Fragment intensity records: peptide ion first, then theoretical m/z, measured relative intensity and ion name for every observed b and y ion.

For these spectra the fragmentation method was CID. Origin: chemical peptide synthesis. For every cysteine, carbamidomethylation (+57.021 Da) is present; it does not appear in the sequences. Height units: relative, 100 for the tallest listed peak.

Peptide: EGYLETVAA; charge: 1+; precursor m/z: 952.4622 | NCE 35
350.1347 1 b3
361.2082 1 y4
463.2187 7 b4
490.2508 2 y5
592.2613 16 b5
603.3348 8 y6
693.3090 12 b6
766.3981 1 y7
792.3774 100 b7
823.4196 1 y8
863.4146 65 b8

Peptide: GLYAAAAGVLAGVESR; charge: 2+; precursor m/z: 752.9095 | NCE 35
262.1510 8 y2
334.1761 1 b3
391.1936 17 y3
405.2133 1 b4
476.2504 4 b5
490.2620 14 y4
515.2880 1 y11++
547.2834 100 y5
547.2875 100 b6
550.8066 1 y12++
586.3251 1 y13++
618.3206 73 y6
618.3246 73 b7
667.8568 2 y14++
675.3461 9 b8
724.3988 1 y15++
731.4046 32 y7
774.4145 22 b9
830.4730 12 y8
887.4945 87 y9
887.4985 87 b10
958.5316 91 y10
958.5356 91 b11
1015.5571 14 b12
1029.5687 9 y11
1100.6058 4 y12
1114.6255 22 b13
1171.6429 1 y13
1243.6681 10 b14
1330.7002 4 b15
1334.7063 1 y14

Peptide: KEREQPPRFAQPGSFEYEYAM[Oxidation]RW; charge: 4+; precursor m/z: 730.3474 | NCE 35
205.0972 1 y1
224.4539 1 b5+++
256.8048 2 b6+++
258.1448 2 b2
272.1479 1 b4++
289.1557 1 b7+++
290.1390 1 y4++
336.1772 1 b5++
341.1894 1 b8+++
361.1983 7 y2
390.2122 3 b9+++
413.8913 2 b10+++
414.2459 2 b3
433.2299 1 b7++
436.1920 2 y6++
456.5775 3 b11+++
488.9284 2 b12+++
507.9355 15 b13+++
508.2337 15 y3
511.2805 2 b8++
517.7236 8 y7++
536.9462 6 b14+++
543.2885 17 b4
579.2708 19 y4
582.2449 5 y8++
620.3333 17 b10++
628.9832 100 b16+++
671.3471 8 b5
683.3376 42 b17+++
684.3625 31 b11++
685.3124 14 y16+++
699.2952 18 y10++
717.6633 11 y17+++
742.3341 19 y5
761.3997 7 b13++
768.3999 5 b6
776.3323 3 y12++
780.7063 26 b19+++
792.7004 2 y19+++
804.3854 42 b20+++
804.9157 42 b14++
835.7146 2 y20+++
840.3616 3 y13++
853.3972 33 b21+++
865.4526 6 b7
871.3767 15 y6
878.4499 13 b15++
887.7483 6 y21+++
905.4308 52 b22+++
930.7625 9 y22+++
942.9712 29 b16++
949.4143 5 y15++
1021.5538 3 b8
1024.5028 8 b17++
1027.4648 2 y16++
1034.4401 12 y7
1089.0242 8 b18++
1124.5177 1 y18++
1163.4827 3 y8
1168.6222 1 b9
1170.5558 1 b19++
1188.5470 1 y19++
1239.6593 2 b10
1279.5920 1 b21++
1310.5510 1 y9
1357.6426 1 b22++
1367.7179 1 b11
1454.6045 1 y11
1464.7706 1 b12
1679.7158 1 y13

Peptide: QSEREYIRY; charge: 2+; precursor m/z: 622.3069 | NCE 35
182.0812 1 y1
216.0979 1 b2
251.1244 1 b4++
307.6685 1 y4++
338.1823 5 y2
345.1405 1 b3
372.1898 1 y5++
397.1774 1 b6++
450.2403 26 y6++
451.2664 6 y3
453.7194 1 b7++
501.2416 7 b4
514.7616 10 y7++
531.7700 100 b8++
558.2776 3 y8++
630.2842 3 b5
743.3723 8 y5
793.3475 3 b6
899.4734 1 y6
906.4316 8 b7
1028.5160 2 y7
1062.5327 1 b8

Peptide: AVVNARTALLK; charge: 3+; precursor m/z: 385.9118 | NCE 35
130.6021 1 y2++
147.1128 1 y1
171.1128 9 b2
187.1441 1 y3++
260.1969 1 y2
270.1812 1 b3
273.1865 1 y5++
306.1848 1 b6++
351.2371 1 y6++
356.7086 1 b7++
373.2809 1 y3
386.7556 1 y7++
392.2272 1 b8++
443.7771 5 y8++
444.3181 5 y4
493.3113 100 y9++
505.3113 1 b10++
542.8455 4 y10++
545.3657 1 y5
611.3624 1 b6
712.4100 1 b7
772.5040 1 y7
783.4471 1 b8
886.5469 1 y8
896.5312 1 b9